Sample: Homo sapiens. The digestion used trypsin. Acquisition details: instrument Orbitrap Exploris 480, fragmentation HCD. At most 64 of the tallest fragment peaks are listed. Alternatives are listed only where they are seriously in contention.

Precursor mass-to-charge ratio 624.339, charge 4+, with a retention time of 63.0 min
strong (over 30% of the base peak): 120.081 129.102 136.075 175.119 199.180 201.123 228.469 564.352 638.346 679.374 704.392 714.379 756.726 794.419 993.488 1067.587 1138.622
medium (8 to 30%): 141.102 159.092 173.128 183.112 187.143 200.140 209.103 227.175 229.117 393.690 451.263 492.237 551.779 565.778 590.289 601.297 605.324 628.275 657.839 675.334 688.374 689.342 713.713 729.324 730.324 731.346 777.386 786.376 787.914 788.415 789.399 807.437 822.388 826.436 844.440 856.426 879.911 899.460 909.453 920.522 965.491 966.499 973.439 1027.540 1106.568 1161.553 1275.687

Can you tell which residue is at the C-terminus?
It is arginine (R).

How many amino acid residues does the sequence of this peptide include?
21 residues in total.

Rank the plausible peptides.
1. LLESRPFPAAHHAFLQDLYLR [almost certain]

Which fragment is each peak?
199.180 [a_2], 1138.622 [y_9], 175.119 [y_1], 120.081 [Imm-F], 1067.587 [y_8], 136.075 [Imm-Y], 679.374 [y_5], 201.123 [DL-CO internal], 564.352 [y_4], 794.419 [y_20+++], 714.379 [b_13++], 756.726 [y_19+++], 638.346 [y_10++], 451.263 [y_3], 807.437 [y_6], 920.522 [y_7], 227.175 [b_2], 788.415 [b_14++ iso1], 209.103 [AH internal], 787.914 [b_14++], 229.117 [DL internal], 826.436 [y_14++], 1275.687 [y_10], 713.713 [y_18+++]

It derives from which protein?
Homeobox protein SIX5 (SIX5, Q8N196), residues 146 to 166.